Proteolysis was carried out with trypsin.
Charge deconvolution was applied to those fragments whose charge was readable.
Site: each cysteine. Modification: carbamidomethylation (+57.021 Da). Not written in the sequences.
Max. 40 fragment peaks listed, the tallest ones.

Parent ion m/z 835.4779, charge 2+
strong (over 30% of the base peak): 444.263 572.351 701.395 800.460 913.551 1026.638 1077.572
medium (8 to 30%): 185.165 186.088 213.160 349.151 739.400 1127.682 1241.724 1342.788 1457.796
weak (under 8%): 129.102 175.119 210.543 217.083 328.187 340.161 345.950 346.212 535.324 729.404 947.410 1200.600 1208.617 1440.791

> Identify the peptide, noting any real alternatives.
VLDTNTLLVEKPTAR (high, 99%)

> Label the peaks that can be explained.
913.551 = y8, 800.460 = y7, 1026.638 = y9, 701.395 = y6, 572.351 = y5, 444.263 = y4, 185.165 = a2, 1241.724 = y11, 1457.796 = y13, 1127.682 = y10, 213.160 = b2, 1342.788 = y12, 739.400 = b7-H2O, 328.187 = b3, 729.404 = y13++, 1440.791 = y13-NH3, 217.083 = DT internal, 175.119 = y1

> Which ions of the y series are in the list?
y1, y4, y5, y6, y7, y8, y9, y10, y11, y12 and y13.